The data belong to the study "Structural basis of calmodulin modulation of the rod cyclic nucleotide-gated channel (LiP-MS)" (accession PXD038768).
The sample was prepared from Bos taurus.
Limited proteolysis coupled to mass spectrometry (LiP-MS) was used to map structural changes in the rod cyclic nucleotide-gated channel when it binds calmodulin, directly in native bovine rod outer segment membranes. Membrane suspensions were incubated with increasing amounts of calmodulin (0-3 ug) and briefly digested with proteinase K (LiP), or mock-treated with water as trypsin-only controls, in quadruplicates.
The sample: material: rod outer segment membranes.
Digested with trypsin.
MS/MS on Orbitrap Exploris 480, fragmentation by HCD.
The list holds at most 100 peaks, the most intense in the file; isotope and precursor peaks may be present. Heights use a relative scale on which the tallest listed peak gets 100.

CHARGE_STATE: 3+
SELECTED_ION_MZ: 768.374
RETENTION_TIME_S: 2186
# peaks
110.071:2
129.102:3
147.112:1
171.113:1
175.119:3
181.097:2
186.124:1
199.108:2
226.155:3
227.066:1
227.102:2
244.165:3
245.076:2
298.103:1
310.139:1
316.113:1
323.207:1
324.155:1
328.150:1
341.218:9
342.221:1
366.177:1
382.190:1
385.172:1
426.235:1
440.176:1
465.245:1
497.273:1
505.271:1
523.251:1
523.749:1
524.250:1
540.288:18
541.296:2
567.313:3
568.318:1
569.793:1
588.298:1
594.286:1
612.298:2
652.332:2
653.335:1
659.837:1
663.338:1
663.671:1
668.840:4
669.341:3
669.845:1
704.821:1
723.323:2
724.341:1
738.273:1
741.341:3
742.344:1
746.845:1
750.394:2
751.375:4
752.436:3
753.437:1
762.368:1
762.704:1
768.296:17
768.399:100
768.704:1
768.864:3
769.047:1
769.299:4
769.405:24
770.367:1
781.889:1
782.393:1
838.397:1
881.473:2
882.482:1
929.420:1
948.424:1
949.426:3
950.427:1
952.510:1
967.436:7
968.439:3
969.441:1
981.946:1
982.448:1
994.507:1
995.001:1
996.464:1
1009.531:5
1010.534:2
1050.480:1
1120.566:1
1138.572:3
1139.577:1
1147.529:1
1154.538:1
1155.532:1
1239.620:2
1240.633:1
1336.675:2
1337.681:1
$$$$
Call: EDAPKAEPEPTEGAEGKPEPPK, probability 0.99
Monoisotopic mass: 2302.0965 Da
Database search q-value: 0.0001
Taxon: Bos taurus
Measured neutral mass: 2302.100 Da
Peaks accounted for: 129.10 [y1-H2O] | 147.11 [y1] | 171.11 [y3++] | 181.10 [internal PT-H2O] | 186.12 [internal GK] | 199.11 [internal PT] | 226.16 [y2-H2O] | 227.07 [b2-H2O] | 227.10 [internal EP] | 244.17 [y2] | 245.08 [b2] | 298.10 [b3-H2O] | 310.14 [internal EPT-H2O] | 316.11 [b3] | 323.21 [y3-H2O] | 324.16 [internal PEP] | 328.15 [internal EPT] | 341.22 [y3] | 342.22 [y3 isotope] | 385.17 [internal PTEG] | 426.24 [internal PKAE] | 505.27 [y10++] | 523.25 [b5-H2O] | 567.31 [y5] | 568.32 [y5 isotope] | 569.79 [y11++] | 594.29 [b6-H2O] | 612.30 [b6] | 652.33 [internal PKAEPE] | 653.34 [internal PKAEPE isotope] | 659.84 [y13-H2O++] | 663.34 [y19+++] | 663.67 [y19+++ isotope] | 668.84 [y13++] | 669.34 [y13++ isotope] | 669.85 [y13++ 2nd isotope] | 741.34 [b7] | 742.34 [b7 isotope] | 752.44 [y7] | 753.44 [y7 isotope] | 762.37 [prec-H2O+++] | 762.70 [prec-H2O+++ isotope] | 781.89 [y15++] | 782.39 [y15++ isotope] | 838.40 [b8] | 881.47 [y8] | 882.48 [y8 isotope] | 949.43 [b9-H2O] | 950.43 [b9-H2O isotope] | 952.51 [y9] | 967.44 [b9] | 968.44 [b9 isotope] | 969.44 [b9 2nd isotope] | 981.95 [b19++] | 982.45 [b19++ isotope] | 994.51 [y19++] | 995.00 [y19++ isotope] | 1009.53 [y10] | 1010.53 [y10 isotope] | 1120.57 [y11-H2O] | 1138.57 [y11] | 1139.58 [y11 isotope] | 1147.53 [b11-H2O] | 1239.62 [y12] | 1240.63 [y12 isotope] | 1336.68 [y13] | 1337.68 [y13 isotope]